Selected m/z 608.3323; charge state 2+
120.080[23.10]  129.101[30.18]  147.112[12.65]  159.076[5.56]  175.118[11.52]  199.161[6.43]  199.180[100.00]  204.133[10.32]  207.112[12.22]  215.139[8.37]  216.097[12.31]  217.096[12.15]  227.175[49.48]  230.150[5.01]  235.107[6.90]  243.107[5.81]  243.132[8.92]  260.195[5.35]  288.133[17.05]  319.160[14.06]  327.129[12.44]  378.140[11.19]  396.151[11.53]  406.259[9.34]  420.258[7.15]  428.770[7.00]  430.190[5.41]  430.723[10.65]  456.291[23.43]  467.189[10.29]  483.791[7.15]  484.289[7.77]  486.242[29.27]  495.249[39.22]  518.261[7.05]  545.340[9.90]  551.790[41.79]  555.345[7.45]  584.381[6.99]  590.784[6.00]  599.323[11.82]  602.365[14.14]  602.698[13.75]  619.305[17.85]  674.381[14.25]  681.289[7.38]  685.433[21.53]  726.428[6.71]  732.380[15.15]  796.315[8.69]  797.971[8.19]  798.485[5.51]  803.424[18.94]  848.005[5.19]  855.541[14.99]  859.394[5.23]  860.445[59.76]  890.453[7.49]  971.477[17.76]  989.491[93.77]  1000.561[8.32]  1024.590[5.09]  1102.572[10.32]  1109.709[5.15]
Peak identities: y1 +K 147.11; y2 +L 260.20; y4 +ER 545.34; y5 +E 674.38; y6 +E 803.42; y7 +G 860.45; y7^2 430.72; y8 +E 989.49; y8^2 495.25; y9 +L 1102.57; y9^2 551.79; b2 +LL 227.18; y1-H2O 129.10; y8-H2O 971.48; y8-H2O^2 486.24; a2 199.18; parent-H2O^2 599.32; int(LE-CO) 215.14; int(LE) 243.13
Ranked matches: {"LLEGEEERLK": "99%"}
Mods: none | Monoisotopic mass: 1214.6507 Da | Precursor mass error: -0.5 ppm | Backbone bonds with an ion: 8 of 9 | Order not fixed by the main ion series: E7-R8

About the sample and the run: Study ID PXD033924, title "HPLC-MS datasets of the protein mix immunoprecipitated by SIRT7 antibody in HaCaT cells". Origin (species): Homo sapiens. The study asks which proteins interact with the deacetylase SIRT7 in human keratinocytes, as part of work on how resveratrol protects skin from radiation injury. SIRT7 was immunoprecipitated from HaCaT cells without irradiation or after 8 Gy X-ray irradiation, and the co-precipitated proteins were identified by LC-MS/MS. Sample details: strain: HaCaT; material: keratinocyte cell lysate; medium: DMEM with 10% fetal bovine serum. Proteins were proteolysed with trypsin. Instrument: Orbitrap Fusion, HCD.